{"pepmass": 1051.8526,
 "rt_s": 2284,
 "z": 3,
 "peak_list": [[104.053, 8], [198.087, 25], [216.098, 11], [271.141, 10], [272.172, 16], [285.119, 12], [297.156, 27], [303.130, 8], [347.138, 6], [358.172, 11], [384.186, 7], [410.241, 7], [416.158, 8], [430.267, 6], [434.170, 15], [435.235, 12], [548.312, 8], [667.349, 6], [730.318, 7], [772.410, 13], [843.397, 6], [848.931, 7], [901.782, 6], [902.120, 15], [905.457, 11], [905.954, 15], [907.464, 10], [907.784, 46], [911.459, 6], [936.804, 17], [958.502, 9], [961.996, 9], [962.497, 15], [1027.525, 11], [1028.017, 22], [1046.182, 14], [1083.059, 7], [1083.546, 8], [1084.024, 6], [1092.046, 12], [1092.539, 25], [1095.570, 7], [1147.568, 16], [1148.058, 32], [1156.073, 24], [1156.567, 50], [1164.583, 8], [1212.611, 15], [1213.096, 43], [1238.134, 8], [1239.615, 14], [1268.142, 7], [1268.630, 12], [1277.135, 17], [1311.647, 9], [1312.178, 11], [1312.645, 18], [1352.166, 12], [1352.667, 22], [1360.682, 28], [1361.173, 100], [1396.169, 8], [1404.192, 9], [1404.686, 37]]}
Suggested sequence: GSAMSPAQIQEMLNNGATLGSHSVSHLYPR (prob. 0.90)
Calculated monoisotopic mass: 3152.5132 Da | Mass error: +7.2 ppm | Bond coverage: 16 of 29 | Taxon: Akkermansia muciniphila | Measured neutral mass: 3152.536 Da
Matched peaks: 104.05 (M immonium); 198.09 (b(3)-H2O); 216.10 (b(3)); 272.17 (y(2)); 297.16 (int. PAQ); 347.14 (b(4)); 384.19 (int. SPAQ); 410.24 (int. PAQI); 416.16 (b(5)-H2O); 434.17 (b(5)); 435.24 (y(3)); 548.31 (y(4)); 730.32 (b(8)); 772.41 (y(6)); 843.40 (b(9)); 905.46 (y(17)++); 905.95 (y(17)++ M+1); 958.50 (y(8)); 962.00 (y(18)++); 962.50 (y(18)++ M+1); 1027.53 (y(19)++); 1028.02 (y(19)++ M+1); 1046.18 (prec-NH3+++); 1092.05 (y(20)++); 1092.54 (y(20)++ M+1); 1095.57 (y(9)); 1147.57 (y(21)-NH3++); 1156.07 (y(21)++); 1156.57 (y(21)++ M+1); 1164.58 (y(10)-H2O); 1212.61 (y(22)++); 1239.62 (y(11)); 1268.14 (y(23)-NH3++); 1352.17 (y(25)-NH3++); 1352.67 (y(25)-NH3++ M+1); 1360.68 (y(25)++); 1404.19 (y(26)++)

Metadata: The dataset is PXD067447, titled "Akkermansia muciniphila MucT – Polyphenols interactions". The sample comes from Akkermansia muciniphila ATCC BAA-835. Experimental condition: strain: MucT (ATCC BAA-835); material: cells; medium: basal medium; treatment: vehicle control; time: 12 h. The digestion used trypsin. Mass spectrometer: Orbitrap Exploris 480. Fragmentation method: HCD.